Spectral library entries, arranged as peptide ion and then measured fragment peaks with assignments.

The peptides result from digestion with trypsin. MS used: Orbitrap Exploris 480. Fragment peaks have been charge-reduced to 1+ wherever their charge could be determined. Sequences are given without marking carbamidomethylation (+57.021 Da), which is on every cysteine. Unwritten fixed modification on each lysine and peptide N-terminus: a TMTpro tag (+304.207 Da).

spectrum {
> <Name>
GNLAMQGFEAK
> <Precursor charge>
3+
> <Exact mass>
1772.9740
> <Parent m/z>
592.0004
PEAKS
1. 660.40(999) = b(4)
2. 451.32(540) = y(1)
3. 589.36(495) = b(3)
4. 522.36(475) = y(2)
5. 120.08(429) = immonium F
6. 476.28(355) = b(2)
7. 791.44(327) = b(5)
8. 651.40(254) = y(3)
9. 227.09(197)
10. 227.07(191)
11. 855.49(169) = y(5)
12. 177.10(151)
13. 305.21(124) = whole tag
14. 561.36(104) = a(3)
15. 230.17(86)
16. 186.09(81) = int. QG
17. 149.07(79)
18. 1002.79(65)
19. 488.76(59)
20. 317.13(53) = int. MQG
21. 295.18(53)
22. 260.11(51) = int. MQ
23. 1645.26(49)
24. 1554.49(49)
25. 1750.66(48)
26. 277.12(48) = int. FE
27. 113.90(45)
28. 136.08(45)
29. 919.49(45) = b(6)
30. 632.40(43) = a(4)
31. 257.54(43)
32. 505.33(43) = y(2)-NH3
33. 659.51(42)
34. 330.70(41)
35. 738.37(41)
36. 112.90(41)
37. 720.56(41)
38. 976.52(40) = b(7)
39. 260.52(39)
40. 241.18(39)
41. 262.15(39)
42. 120.99(38)
43. 605.04(37)
44. 573.52(36)
45. 191.59(36)
46. 283.36(36)
47. 218.43(36)
48. 189.53(35)
}
Probability correct: 0.99

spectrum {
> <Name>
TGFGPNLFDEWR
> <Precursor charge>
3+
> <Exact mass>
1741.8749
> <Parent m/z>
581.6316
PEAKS
1. 667.37(999) = b(4)
2. 120.08(919) = immonium F
3. 463.28(730) = b(2)
4. 752.33(642) = y(5)
5. 605.27(556) = y(4)
6. 361.20(495) = y(2)
7. 610.35(420) = b(3)
8. 227.08(414)
9. 212.10(353) = int. PN
10. 451.32(267)
11. 406.26(250) = b(1)
12. 175.12(247) = y(1)
13. 490.24(234) = y(3)
14. 159.09(217) = immonium W
15. 227.07(183)
16. 878.47(143) = b(6)
17. 344.17(142) = y(2)-NH3
18. 559.30(124)
19. 979.46(121) = y(7)
20. 957.08(108)
21. 280.16(106)
22. 175.09(103)
23. 658.78(100)
24. 967.35(96)
25. 865.42(95) = y(6)
26. 504.89(94)
27. 230.17(92)
28. 210.67(90)
29. 173.21(90)
30. 175.66(86)
31. 176.05(86)
32. 289.65(86)
33. 418.12(86)
34. 167.08(85)
35. 200.39(85)
36. 535.51(85)
37. 476.37(84)
38. 123.49(81)
39. 228.83(80)
40. 269.12(79) = int. GPN
41. 183.11(77)
42. 231.31(77)
43. 349.61(76)
44. 370.14(76)
45. 281.94(74)
}
Probability correct: 0.99

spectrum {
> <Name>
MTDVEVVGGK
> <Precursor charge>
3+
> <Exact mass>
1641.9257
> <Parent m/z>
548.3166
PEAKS
1. 880.44(999) = b(5)
2. 565.36(786) = y(3)
3. 652.33(626) = b(3)
4. 751.40(447) = b(4)
5. 451.32(255) = y(1)
6. 508.34(194) = y(2)
7. 664.43(189) = y(4)
8. 305.21(138) = whole tag
9. 979.51(120) = b(6)
10. 852.44(113) = a(5)
11. 110.07(103)
12. 230.17(97)
13. 120.08(88)
14. 619.86(69)
15. 388.29(68)
16. 436.25(65) = b(1)
17. 136.08(60)
18. 321.21(47)
19. 418.30(45)
20. 323.22(39)
21. 171.15(37)
22. 552.37(30)
23. 537.30(30) = b(2)
24. 229.12(29) = int. VE
25. 655.38(29)
26. 961.61(28)
27. 159.09(27)
28. 227.08(27)
29. 415.20(25)
30. 210.02(24)
31. 157.10(23) = int. VG
32. 233.18(20)
33. 183.11(20)
34. 232.18(20)
35. 362.20(19)
36. 723.40(18) = a(4)
37. 433.27(15)
38. 577.30(15)
39. 320.22(14)
40. 333.21(14)
41. 440.72(13)
42. 519.31(13)
43. 404.28(13)
44. 376.25(13)
45. 530.36(13)
46. 797.43(12)
47. 775.45(12)
48. 538.35(12)
49. 117.07(11)
50. 434.26(11)
51. 226.16(11) = y(1)++
52. 253.09(11)
53. 392.24(11)
54. 517.37(11)
55. 227.07(10)
56. 199.07(10)
}
Probability correct: 0.99

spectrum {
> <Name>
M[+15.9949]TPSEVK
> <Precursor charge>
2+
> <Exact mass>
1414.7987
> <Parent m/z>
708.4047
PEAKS
1. 1351.80(999)
2. 1196.68(979)
3. 863.51(523) = y(5)
4. 1415.80(363) = p
5. 1192.67(316)
6. 1260.68(266)
7. 451.32(222) = y(1)
8. 230.17(149)
9. 964.56(125) = y(6)
10. 489.30(124) = b(2)-CH4SO
11. 388.25(122)
12. 901.49(94) = b(6)-CH4SO
13. 452.25(88) = b(1)
14. 276.22(85)
15. 550.39(85) = y(2)
16. 1255.66(84)
17. 305.21(81) = whole tag
18. 553.30(72) = b(2)
19. 802.43(70) = b(5)-CH4SO
20. 1333.79(66)
21. 679.43(66) = y(3)
22. 1122.64(58)
23. 227.08(53)
24. 947.54(46) = y(6)-NH3
25. 1047.60(44)
26. 1177.66(43)
27. 233.18(42)
28. 232.18(41)
29. 388.29(36)
30. 774.43(29)
31. 525.30(28) = a(2)
32. 965.49(27) = b(6)
33. 445.27(26)
34. 335.25(25)
35. 967.52(25)
36. 766.46(24) = y(4)
37. 866.42(23) = b(5)
38. 1179.67(23)
39. 360.26(22)
40. 461.30(22)
41. 1120.63(20)
42. 435.29(20)
43. 379.26(20)
44. 673.38(17) = b(4)-CH4SO
45. 538.35(17)
46. 700.89(16)
47. 348.26(16)
48. 248.19(13)
49. 1155.93(13)
50. 810.44(12)
51. 1174.66(11)
52. 136.08(10)
53. 509.27(10)
54. 227.09(10)
55. 919.50(10)
}
Probability correct: 0.99

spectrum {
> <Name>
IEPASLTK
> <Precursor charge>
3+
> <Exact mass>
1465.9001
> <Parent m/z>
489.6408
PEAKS
1. 547.34(999) = b(2)
2. 418.29(586) = b(1)
3. 865.57(519)
4. 552.37(487) = y(2)
5. 451.32(424) = y(1)
6. 950.66(278)
7. 784.45(258) = b(5)-H2O
8. 715.43(184) = b(4)
9. 173.13(153) = int. SL-CO
10. 369.26(150)
11. 305.21(143) = whole tag
12. 802.46(113) = b(5)
13. 238.12(100)
14. 230.17(83)
15. 708.44(81)
16. 472.29(77)
17. 705.44(76)
18. 790.52(64)
19. 136.08(59)
20. 752.48(59) = y(4)
21. 687.43(56) = a(4)
22. 519.34(56) = a(2)
23. 388.29(56)
24. 227.08(55)
25. 390.30(54) = a(1)
26. 711.45(52)
27. 796.54(48)
28. 644.39(47) = b(3)
29. 562.35(46)
30. 407.30(45)
31. 321.21(42)
32. 371.76(42)
33. 201.12(41) = int. SL
34. 734.47(40) = y(4)-H2O
35. 255.14(40)
36. 710.45(38)
37. 774.47(37) = a(5)
38. 665.45(36) = y(3)
39. 276.69(36) = y(2)++
40. 210.02(36)
41. 625.41(34)
42. 323.22(34)
43. 419.26(33)
44. 724.48(33)
45. 141.10(31)
46. 233.18(29)
47. 175.12(27)
48. 377.25(26)
49. 793.53(25)
50. 232.18(25)
51. 215.14(24) = int. LT
52. 534.35(23) = y(2)-H2O
53. 274.17(21)
54. 110.07(21)
55. 571.36(21)
56. 821.53(20)
57. 195.65(20)
58. 599.42(18)
59. 450.34(17)
60. 120.08(17)
61. 227.07(17)
62. 818.52(17)
63. 464.34(16)
64. 607.03(16)
}
Probability correct: 0.99

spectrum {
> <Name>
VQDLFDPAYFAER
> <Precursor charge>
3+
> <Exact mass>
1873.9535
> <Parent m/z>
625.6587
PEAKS
1. 647.37(999) = b(3)
2. 120.08(780) = immonium F
3. 227.08(704)
4. 854.42(459)
5. 760.45(293) = b(4)
6. 853.42(270) = y(7)
7. 685.33(263) = y(5)
8. 404.28(253) = b(1)
9. 169.10(202) = int. PA
10. 338.15(192)
11. 175.12(182) = y(1)
12. 522.26(175) = y(4)
13. 136.08(173) = immonium Y
14. 451.32(116)
15. 230.17(115)
16. 532.34(108) = b(2)
17. 734.42(107)
18. 481.28(106)
19. 141.10(104) = int. PA-CO
20. 305.21(97) = whole tag
21. 354.94(90)
22. 636.40(76)
23. 756.37(73) = y(6)
24. 424.53(70)
25. 920.13(64)
26. 1275.92(64)
27. 1169.44(63)
28. 792.46(63)
29. 1779.83(62)
30. 167.45(61)
31. 140.31(59)
32. 812.92(58)
33. 112.09(58) = immonium R-NH3
34. 269.10(57)
35. 215.47(52)
}
Probability correct: 0.99